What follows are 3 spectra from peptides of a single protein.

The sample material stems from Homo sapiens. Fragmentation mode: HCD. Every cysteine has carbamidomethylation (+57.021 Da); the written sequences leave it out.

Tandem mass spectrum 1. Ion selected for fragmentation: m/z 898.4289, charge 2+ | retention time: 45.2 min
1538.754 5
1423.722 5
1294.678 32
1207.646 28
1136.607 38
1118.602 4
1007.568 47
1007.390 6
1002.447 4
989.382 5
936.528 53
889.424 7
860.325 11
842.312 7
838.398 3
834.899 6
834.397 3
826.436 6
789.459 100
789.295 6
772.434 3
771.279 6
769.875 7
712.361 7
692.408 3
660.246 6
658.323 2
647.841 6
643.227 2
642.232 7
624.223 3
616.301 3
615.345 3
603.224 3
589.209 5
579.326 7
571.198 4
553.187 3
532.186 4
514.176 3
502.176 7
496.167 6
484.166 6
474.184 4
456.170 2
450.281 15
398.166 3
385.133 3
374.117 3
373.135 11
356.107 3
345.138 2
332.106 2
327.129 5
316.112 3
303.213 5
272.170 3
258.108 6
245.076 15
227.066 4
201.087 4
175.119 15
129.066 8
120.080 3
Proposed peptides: {"GAEDESAEAFPLEFKR": "99%"}
What each peak is:
* 175.12 = y1+
* 303.21 = y2+
* 450.28 = y3+
* 579.33 = y4+
* 692.41 = y5+
* 789.46 = y6+
* 936.53 = y7+
* 1007.57 = y8+
* 1136.61 = y9+
* 1207.65 = y10+
* 1294.68 = y11+
* 647.84 = y11++
* 1423.72 = y12+
* 712.36 = y12++
* 1538.75 = y13+
* 769.88 = y13++
* 834.40 = y14++
* 129.07 = b2+
* 258.11 = b3+
* 373.14 = b4+
* 502.18 = b5+
* 589.21 = b6+
* 660.25 = b7+
* 789.30 = b8+
* 860.33 = b9+
* 1007.39 = b10+
* 772.43 = y6-NH3+
* 1118.60 = y9-H2O+
* 484.17 = b5-H2O+
* 571.20 = b6-H2O+
* 642.23 = b7-H2O+
* 771.28 = b8-H2O+
* 842.31 = b9-H2O+
* 989.38 = b10-H2O+
* 345.14 = a4+
* 474.18 = a5+
* 889.42 = precursor-H2O++
* 201.09 = AE internal
* 227.07 = ED-H2O internal
* 245.08 = ED internal
* 316.11 = AED internal
* 332.11 = DES internal
* 356.11 = EDE-H2O internal
* 374.12 = EDE internal
* 615.35 = PLEFK internal
* 120.08 = Imm-F
* 834.90 = y14++ 13C

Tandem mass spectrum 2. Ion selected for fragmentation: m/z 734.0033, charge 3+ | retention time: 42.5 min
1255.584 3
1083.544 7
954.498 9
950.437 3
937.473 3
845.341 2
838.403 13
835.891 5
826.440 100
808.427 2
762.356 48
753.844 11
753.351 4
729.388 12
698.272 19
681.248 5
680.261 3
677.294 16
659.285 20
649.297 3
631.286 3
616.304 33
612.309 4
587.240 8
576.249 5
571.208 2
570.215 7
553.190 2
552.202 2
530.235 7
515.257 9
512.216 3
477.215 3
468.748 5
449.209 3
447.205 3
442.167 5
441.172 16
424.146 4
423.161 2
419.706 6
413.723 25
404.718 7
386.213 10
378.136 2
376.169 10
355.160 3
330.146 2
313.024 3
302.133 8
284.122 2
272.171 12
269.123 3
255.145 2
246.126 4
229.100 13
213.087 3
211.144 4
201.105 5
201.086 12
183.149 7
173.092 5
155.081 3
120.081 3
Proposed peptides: {"AETPMFPGNGDEQPLTENPR": "99%"}
What each peak is:
* 272.17 = y2+
* 386.21 = y3+
* 515.26 = y4+
* 616.30 = y5+
* 729.39 = y6+
* 826.44 = y7+
* 413.72 = y7++
* 954.50 = y8+
* 1083.54 = y9+
* 1255.58 = y11+
* 762.36 = y14++
* 835.89 = y15++
* 201.09 = b2+
* 302.13 = b3+
* 677.29 = b6+
* 255.15 = y2-NH3+
* 808.43 = y7-H2O+
* 404.72 = y7-H2O++
* 937.47 = y8-NH3+
* 468.75 = y8-H2O++
* 753.35 = y14-H2O++
* 753.84 = y14-NH3++
* 284.12 = b3-H2O+
* 512.22 = b5-H2O+
* 659.29 = b6-H2O+
* 173.09 = a2+
* 649.30 = a6+
* 155.08 = PG internal
* 183.15 = PL-CO internal
* 201.11 = PM-CO internal
* 211.14 = PL internal
* 229.10 = PM internal
* 269.12 = PGN internal
* 330.15 = TPM internal
* 355.16 = EQP internal
* 376.17 = PMF internal
* 441.17 = PGNGD internal
* 477.22 = TPMF internal
* 570.22 = PGNGDE internal
* 120.08 = Imm-F

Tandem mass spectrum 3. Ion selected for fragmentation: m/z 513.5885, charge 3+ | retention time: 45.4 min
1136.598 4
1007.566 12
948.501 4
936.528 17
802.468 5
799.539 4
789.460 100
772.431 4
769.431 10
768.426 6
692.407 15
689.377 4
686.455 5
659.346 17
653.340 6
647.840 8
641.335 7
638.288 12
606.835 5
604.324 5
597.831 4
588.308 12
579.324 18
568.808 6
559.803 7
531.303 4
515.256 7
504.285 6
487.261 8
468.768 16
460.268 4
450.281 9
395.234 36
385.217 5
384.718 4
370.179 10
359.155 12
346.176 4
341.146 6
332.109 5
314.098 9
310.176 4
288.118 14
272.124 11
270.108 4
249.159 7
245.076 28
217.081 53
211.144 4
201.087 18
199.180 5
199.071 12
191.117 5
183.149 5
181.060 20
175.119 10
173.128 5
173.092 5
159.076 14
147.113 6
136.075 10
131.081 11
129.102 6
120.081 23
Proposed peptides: {"DESAEAFPLEFKR": "99%"}
What each peak is:
* 175.12 = y1+
* 450.28 = y3+
* 579.32 = y4+
* 692.41 = y5+
* 789.46 = y6+
* 395.23 = y6++
* 936.53 = y7+
* 468.77 = y7++
* 1007.57 = y8+
* 504.29 = y8++
* 1136.60 = y9+
* 568.81 = y9++
* 604.32 = y10++
* 647.84 = y11++
* 245.08 = b2+
* 332.11 = b3+
* 772.43 = y6-NH3+
* 559.80 = y9-H2O++
* 314.10 = b3-H2O+
* 217.08 = a2+
* 131.08 = SA-CO internal
* 159.08 = SA internal
* 173.09 = AE-CO internal
* 183.15 = PL-CO internal
* 201.09 = AE internal
* 211.14 = PL internal
* 270.11 = ESA-H2O internal
* 272.12 = AEA internal
* 288.12 = ESA internal
* 359.16 = SAEA internal
* 120.08 = Imm-F

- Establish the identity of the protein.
  Pro-opiomelanocortin (POMC, P01189).

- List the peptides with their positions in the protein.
  AETPMFPGNGDEQPLTENPR (56-75), GAEDESAEAFPLEFKR (163-178), DESAEAFPLEFKR (166-178).

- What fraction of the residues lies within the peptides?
  Out of 267 residues, 36; that is 13%.